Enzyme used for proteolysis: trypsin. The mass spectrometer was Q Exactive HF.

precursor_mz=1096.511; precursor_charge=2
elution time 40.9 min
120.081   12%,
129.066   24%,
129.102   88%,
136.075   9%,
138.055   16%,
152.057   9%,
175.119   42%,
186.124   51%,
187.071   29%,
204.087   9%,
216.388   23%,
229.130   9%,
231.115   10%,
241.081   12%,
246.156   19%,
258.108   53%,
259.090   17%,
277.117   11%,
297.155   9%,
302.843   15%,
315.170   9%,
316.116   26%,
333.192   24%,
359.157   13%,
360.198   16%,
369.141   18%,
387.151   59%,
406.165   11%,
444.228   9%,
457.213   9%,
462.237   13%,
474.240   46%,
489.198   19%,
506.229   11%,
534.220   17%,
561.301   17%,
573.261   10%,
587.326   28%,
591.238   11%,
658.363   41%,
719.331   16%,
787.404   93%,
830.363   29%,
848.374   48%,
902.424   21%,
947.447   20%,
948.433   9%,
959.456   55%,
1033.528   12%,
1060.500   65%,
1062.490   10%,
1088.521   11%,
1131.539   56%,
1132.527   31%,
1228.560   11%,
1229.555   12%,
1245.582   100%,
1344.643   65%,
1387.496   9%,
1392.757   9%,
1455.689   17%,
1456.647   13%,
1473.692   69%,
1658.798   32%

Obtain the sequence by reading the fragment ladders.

Given a precursor m/z of 1096.511 and a charge of 2+, the neutral mass equals 2191.007 Da.

For the y series, read from the C-terminus and start from water plus a proton (19.018):
y1 175.119: +156.101 = R
y2 246.156: +71.037 = A
y3 360.198: +114.042 = N
y4 474.240: +114.042 = N
y5 587.326: +113.086 = L/I
y6 658.363: +71.037 = A
y7 787.404: +129.041 = E
y8 902.424: +115.020 = D
y9 959.456: +57.032 = G
y10 1060.500: +101.044 = T
y11 1131.539: +71.039 = A
y12 1245.582: +114.043 = N
y13 1344.643: +99.061 = V
y14 1473.692: +129.049 = E
y16 1658.798: +185.106 = maybe G + K; order not shown
Going from the last y ion to the whole peptide (MH+): 533.22 = a gap (residues unknown)

From a start of one proton (1.007), the b ions read from the N-terminal end:
b 129.066: +128.059 = maybe Q, or A + G; order not shown
b 258.108: +129.042 = E
b 387.151: +129.043 = E
b 534.220: +147.069 = F
b 591.238: +57.018 = G
b 719.331: +128.093 = K
b 848.374: +129.043 = E
b 947.447: +99.073 = V
b 1132.527: +185.080 = maybe A + N, or G + Q; order not shown

Partial sequence: [128.059 Da]EEFGKEVNATGDEALNNAR. L = Leu or Ile.

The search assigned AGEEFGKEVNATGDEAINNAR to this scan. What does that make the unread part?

Gap 128.059 -> AG (128.059)
Calculated mass 2191.014 Da; observed 2191.007 Da.

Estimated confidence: 0.99
Annotation:
- 120.081: immonium F
- 129.066: b2
- 175.119: y1
- 186.124: GK internal
- 187.071: GE internal
- 229.130: y2-NH3
- 241.081: EE-H2O internal
- 246.156: y2
- 258.108: b3
- 259.090: EE internal
- 277.117: EF internal
- 316.116: GEE internal
- 333.192: FGK internal
- 359.157: a4
- 360.198: y3
- 369.141: b4-H2O
- 387.151: b4
- 457.213: y4-NH3
- 462.237: EFGK internal
- 474.240: y4
- 534.220: b5
- 587.326: y5
- 591.238: b6
- 658.363: y6
- 719.331: b7
- 787.404: y7
- 830.363: b8-H2O
- 848.374: b8
- 902.424: y8
- 947.447: b9
- 959.456: y9
- 1060.500: y10
- 1131.539: y11
- 1132.527: b11
- 1228.560: y12-NH3
- 1229.555: y12-NH3 M+1
- 1245.582: y12
- 1344.643: y13
- 1455.689: y14-H2O
- 1473.692: y14
- 1658.798: y16